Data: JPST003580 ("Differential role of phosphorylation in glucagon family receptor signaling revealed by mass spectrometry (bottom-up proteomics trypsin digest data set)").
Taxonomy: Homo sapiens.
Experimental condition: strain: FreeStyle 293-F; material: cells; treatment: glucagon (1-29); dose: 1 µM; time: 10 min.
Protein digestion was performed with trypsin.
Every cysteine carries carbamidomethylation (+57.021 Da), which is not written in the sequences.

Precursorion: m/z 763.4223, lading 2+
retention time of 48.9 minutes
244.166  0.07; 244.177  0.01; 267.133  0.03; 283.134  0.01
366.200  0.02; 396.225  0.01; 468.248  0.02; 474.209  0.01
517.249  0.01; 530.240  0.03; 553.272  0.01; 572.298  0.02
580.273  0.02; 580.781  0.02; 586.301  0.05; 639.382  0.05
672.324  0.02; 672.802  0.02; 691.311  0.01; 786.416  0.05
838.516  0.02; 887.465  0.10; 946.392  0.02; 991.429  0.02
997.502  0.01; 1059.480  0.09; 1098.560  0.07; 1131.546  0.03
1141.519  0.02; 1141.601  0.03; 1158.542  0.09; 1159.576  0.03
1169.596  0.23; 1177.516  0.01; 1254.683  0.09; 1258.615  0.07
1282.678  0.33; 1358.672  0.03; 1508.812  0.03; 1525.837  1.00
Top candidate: (pyro)-QRYEILTPNAIPK (probable, 90%)
Monoisotopic mass: 1524.8300 Da; Precursor error: +0.0 ppm; Intensity explained: 72%; Cleavages seen: 5 of 12; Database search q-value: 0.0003; Observed mass: 1524.830 Da; Stretches of unproven order: Q1-L6, P8-N9, P12-K13
Peaks accounted for: 244.166 is y2, 396.225 is internal PNAI, 639.382 is y6, 786.416 is b6, 887.465 is b7, 1098.560 is b9, 1141.601 is a10, 1169.596 is b10, 1254.683 is a11, 1282.678 is b11, 1525.837 is precursor